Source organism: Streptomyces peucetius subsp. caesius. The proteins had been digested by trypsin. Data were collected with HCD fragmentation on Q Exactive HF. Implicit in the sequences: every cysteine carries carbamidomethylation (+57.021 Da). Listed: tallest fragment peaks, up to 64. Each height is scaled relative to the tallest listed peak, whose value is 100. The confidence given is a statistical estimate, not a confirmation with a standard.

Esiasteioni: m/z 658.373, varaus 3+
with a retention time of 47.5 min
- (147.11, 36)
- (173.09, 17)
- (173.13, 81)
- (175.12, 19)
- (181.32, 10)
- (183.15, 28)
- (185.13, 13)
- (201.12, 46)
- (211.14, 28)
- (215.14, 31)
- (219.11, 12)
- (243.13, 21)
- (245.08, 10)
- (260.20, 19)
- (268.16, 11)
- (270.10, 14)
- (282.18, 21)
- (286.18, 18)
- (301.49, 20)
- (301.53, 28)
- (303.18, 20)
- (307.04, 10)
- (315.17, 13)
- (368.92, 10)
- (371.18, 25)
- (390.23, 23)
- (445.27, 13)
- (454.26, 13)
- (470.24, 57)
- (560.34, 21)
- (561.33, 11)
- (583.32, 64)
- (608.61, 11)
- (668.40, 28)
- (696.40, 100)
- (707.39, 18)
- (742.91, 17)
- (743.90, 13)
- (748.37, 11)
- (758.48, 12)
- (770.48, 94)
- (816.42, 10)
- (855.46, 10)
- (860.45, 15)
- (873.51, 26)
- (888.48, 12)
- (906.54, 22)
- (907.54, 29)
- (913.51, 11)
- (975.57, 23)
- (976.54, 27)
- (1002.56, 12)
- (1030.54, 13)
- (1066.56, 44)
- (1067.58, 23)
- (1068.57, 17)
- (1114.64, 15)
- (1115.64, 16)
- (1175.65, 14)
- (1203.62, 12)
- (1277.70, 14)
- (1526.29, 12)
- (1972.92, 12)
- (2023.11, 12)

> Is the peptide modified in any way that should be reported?
Negative.

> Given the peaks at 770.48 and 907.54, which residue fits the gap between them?
The gap comes to 137.06. The residue that fits is histidine (H), residue mass 137.06.

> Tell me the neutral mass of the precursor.
First m/z − 1.00728, then × 3: 1972.097 Da.

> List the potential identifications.
RTPDLIPLCHPLAVSGVK
Certainty: 99%

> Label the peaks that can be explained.
147.11	y1
183.15	internal IP-CO
185.13	internal LA
211.14	internal IP
282.18	internal PLA
286.18	y3-NH3
315.17	internal AVSG
371.18	internal PLC
390.23	y4
445.27	y9-H2O²⁺
470.24	b4
560.34	y6
583.32	b5
696.40	b6
707.39	b12²⁺
742.91	b13²⁺
770.48	y8
855.46	b16-H2O²⁺
906.54	b8
907.54	y9
1066.56	b9
1067.58	y10
1203.62	b10
1277.70	y12

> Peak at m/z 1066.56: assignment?
The ion at m/z 1066.56 is b9, corresponding to the first 9 residues (RTPDLIPLC), charge 1+.